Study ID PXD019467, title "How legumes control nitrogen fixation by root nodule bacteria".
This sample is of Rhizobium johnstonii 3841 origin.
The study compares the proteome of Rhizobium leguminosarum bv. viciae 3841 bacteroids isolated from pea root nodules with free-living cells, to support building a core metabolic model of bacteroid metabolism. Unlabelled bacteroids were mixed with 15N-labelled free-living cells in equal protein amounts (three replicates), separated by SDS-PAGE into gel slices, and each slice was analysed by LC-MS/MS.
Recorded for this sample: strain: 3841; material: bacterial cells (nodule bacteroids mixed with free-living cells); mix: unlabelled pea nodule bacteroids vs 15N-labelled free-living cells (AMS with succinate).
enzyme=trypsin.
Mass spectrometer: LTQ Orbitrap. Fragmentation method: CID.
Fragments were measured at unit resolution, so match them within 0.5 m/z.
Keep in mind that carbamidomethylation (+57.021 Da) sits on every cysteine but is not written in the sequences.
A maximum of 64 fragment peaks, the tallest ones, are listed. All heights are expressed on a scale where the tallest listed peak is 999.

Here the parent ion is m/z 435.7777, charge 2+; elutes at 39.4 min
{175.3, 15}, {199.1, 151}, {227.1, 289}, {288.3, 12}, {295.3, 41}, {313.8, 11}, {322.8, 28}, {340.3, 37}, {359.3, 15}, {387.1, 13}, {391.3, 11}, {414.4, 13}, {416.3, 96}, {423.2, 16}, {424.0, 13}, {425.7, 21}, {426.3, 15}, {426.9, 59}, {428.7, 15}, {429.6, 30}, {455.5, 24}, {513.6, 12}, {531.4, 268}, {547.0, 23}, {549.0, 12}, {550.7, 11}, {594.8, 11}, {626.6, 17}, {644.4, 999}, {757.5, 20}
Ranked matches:
1. LLIDGALR	99%
Calculated mass: 869.5335 Da | Backbone bonds with an ion: 3 of 7 | Protein match: GFO/IDH/MocA family oxidoreductase (RL1574, Q1MIZ1) | Protein positions: 250-257 | Protein's organism: Rhizobium johnstonii
Peak annotations: 199.1 a2 | 227.1 b2 | 322.8 y6(2+) | 340.3 b3 | 416.3 y4 | 426.9 p-18(2+) | 455.5 b4 | 531.4 y5 | 644.4 y6